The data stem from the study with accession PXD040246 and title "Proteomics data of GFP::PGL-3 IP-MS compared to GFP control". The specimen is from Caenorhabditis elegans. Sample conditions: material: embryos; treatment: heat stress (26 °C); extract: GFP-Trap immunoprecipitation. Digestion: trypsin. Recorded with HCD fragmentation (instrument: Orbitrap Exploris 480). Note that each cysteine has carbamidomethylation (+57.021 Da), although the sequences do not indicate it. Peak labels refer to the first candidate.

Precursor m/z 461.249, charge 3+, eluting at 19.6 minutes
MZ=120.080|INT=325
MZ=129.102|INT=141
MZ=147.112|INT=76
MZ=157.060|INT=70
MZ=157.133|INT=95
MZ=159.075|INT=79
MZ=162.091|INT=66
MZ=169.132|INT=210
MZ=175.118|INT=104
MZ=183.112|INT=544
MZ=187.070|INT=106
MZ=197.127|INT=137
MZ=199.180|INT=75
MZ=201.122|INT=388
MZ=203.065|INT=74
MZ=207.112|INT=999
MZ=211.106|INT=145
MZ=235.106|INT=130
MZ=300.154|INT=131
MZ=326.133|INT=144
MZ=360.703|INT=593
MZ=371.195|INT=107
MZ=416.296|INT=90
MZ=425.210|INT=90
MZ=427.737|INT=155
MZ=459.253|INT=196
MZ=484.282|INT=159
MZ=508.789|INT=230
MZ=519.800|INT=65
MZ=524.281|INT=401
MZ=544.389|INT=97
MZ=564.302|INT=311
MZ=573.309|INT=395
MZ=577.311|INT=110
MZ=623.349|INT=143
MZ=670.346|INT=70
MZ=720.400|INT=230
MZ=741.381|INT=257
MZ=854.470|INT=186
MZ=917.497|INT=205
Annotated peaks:
m/z 147.112: y1+
m/z 670.346: y5+
m/z 741.381: y6+
m/z 371.195: y6++
m/z 854.470: y7+
m/z 427.737: y7++
m/z 484.282: y8++
m/z 519.800: y9++
m/z 577.311: y10++
m/z 129.102: y1-H2O+
m/z 524.281: y4-NH3+
m/z 211.106: b2-H2O+
m/z 326.133: b3-H2O+
m/z 201.122: a2+
m/z 300.154: internal DAL
Match: EVDALIAEHEKK (confident)
PTMs: none
Chemical formula: C60H100N16O21
Calculated mass: 1380.7249 Da
Explained intensity: 31%
From protein: Proteasome subunit alpha type-4 (pas-3, Q9N599)
Position in protein: 229-240
Residues the ladder does not order: E1-V2, E8-K11